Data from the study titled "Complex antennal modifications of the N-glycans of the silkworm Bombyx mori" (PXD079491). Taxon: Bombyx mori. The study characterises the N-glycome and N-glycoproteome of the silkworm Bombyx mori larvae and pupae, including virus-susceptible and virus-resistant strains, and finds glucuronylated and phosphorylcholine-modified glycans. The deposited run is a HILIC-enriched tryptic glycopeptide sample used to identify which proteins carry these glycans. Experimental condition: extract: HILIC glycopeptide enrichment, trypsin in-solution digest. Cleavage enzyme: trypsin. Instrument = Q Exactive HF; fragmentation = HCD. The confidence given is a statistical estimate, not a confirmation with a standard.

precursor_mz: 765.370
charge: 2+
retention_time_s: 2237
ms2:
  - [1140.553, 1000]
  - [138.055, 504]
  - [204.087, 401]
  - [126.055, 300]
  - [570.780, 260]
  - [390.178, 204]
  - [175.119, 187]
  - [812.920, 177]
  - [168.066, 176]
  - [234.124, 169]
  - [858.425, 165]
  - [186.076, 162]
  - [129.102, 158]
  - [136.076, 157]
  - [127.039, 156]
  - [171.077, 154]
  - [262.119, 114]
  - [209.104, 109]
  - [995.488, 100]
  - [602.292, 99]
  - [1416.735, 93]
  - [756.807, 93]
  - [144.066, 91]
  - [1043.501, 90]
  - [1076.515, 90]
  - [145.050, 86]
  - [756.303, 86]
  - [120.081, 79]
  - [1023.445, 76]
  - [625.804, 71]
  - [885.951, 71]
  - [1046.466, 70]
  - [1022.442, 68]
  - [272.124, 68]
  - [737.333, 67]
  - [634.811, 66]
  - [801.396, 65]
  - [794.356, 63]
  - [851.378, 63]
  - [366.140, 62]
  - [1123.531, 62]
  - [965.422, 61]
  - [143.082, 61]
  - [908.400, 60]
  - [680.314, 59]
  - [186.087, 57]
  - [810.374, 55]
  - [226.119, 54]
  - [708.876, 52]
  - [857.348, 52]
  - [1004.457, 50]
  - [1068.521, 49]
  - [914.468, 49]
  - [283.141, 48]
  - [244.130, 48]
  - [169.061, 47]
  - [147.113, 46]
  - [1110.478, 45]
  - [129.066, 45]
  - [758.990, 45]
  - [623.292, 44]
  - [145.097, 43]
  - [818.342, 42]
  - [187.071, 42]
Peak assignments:
Imm-F	120.081
y1	175.119
a2	234.124
b2	262.119
internal QPG	283.141
b3	390.178
y11++	570.780
y12++	634.811
y7	801.396
y8	858.425
y10	1043.501
y11-NH3	1123.531
y11	1140.553
Candidate: NFQPGQGGQNQAQR
Confidence: 90%
Mods: none; Explained intensity: 34%; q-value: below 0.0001; Source protein: Y-box protein (ybp, A2A246); Location: 206-219; Taxon: Bombyx mori; Observed mass: 1528.725 Da; Residues whose order the peaks leave open: N1-F2, G5-Q6, G8-Q13